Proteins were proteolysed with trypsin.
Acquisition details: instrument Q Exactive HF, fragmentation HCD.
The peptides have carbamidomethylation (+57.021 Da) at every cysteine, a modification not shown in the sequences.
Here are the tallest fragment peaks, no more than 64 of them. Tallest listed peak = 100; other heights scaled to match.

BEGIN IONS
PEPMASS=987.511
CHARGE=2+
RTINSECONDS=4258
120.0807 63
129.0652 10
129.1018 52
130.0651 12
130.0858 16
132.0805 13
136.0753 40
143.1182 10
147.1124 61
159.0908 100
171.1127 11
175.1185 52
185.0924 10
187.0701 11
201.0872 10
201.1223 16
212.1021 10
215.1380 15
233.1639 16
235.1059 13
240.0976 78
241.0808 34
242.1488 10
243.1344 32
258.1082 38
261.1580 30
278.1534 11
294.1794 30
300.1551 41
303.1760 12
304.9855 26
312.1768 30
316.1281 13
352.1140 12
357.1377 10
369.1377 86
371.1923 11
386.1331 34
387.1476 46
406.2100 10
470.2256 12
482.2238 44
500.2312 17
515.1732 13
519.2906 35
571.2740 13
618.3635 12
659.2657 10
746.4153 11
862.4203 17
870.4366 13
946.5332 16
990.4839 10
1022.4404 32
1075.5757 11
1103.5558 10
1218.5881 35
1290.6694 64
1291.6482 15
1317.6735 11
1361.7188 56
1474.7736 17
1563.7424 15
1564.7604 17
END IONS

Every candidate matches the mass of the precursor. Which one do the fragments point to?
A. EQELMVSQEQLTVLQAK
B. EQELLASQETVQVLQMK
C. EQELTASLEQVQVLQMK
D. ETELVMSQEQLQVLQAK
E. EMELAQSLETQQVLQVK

Candidate B, EQELLASQETVQVLQMK. Matched b and y fragment ions: 5 for A, 14 for B, 10 for C, 1 for D and 1 for E.

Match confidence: firm
Assignments:
* 129.1018 = y1-H2O
* 130.0858 = y1-NH3
* 147.1124 = y1
* 201.1223 = TV internal
* 215.1380 = EL-CO internal
* 240.0976 = b2-H2O
* 241.0808 = b2-NH3
* 242.1488 = LQ internal
* 243.1344 = EL internal
* 258.1082 = b2
* 278.1534 = y2
* 369.1377 = b3-H2O
* 371.1923 = QEL internal
* 387.1476 = b3
* 406.2100 = y3
* 482.2238 = b4-H2O
* 500.2312 = b4
* 519.2906 = y4
* 618.3635 = y5
* 746.4153 = y6
* 946.5332 = y8
* 1075.5757 = y9
* 1290.6694 = y11
* 1361.7188 = y12
* 1474.7736 = y13